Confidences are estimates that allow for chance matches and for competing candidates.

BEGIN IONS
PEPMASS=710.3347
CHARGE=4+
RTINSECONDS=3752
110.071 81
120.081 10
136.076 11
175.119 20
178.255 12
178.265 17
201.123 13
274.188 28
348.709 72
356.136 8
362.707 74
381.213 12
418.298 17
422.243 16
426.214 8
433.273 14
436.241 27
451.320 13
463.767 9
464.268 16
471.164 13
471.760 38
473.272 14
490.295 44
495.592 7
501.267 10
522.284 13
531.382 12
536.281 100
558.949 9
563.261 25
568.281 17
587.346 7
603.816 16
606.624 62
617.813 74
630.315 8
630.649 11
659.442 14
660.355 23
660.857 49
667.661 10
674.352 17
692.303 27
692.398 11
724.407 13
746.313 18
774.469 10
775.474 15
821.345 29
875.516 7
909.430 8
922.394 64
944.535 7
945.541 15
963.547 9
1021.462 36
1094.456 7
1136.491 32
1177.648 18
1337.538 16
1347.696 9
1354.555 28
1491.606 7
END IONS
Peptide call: [+304.2071]-QGPHFAEYLHW[+31.9898]DVTEEC[+57.0215]EVR
How sure: very likely
Chemical formula: C119[13C]7H181N31[15N]2O40S | Theoretical neutral mass: 2837.3040 Da | Precursor mass error: +2.0 ppm | Intensity explained: 68% | Bonds covered: 18 of 19 | From protein: Myomesin 2 (Myom2, Q14BI5) | Position in protein: 1128-1147 | Observed mass: 2837.310 Da
Explained peaks: 110.07 imm H, 120.08 imm F, 136.08 imm Y, 175.12 y1, 201.12 VT internal, 274.19 y2, 356.14 HW[+31.9898] internal, 362.71 b4(2+), 433.27 b1, 436.24 b5(2+), 471.16 HW[+31.9898]D internal, 471.76 b6(2+), 473.27 b2-NH3, 490.30 b2, 495.59 b10(3+), 536.28 b7(2+), 563.26 y4, 568.28 b11(3+), 587.35 b3, 606.62 b12(3+), 617.81 b8(2+), 674.35 b9(2+), 692.30 y5, 724.41 b4, 746.31 y11(2+), 821.35 y6, 909.43 b12(2+), 922.39 y7, 1021.46 y8, 1136.49 y9, 1337.54 y10-NH3, 1347.70 b9, 1354.56 y10, 1491.61 y11

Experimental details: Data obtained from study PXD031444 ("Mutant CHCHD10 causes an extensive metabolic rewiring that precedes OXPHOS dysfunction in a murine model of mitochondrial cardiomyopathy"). The sample is from Mus musculus. Recorded for this sample: material: heart. The proteins underwent trypsin digestion. Tandem mass spectra were obtained on Orbitrap Fusion Lumos by means of HCD fragmentation.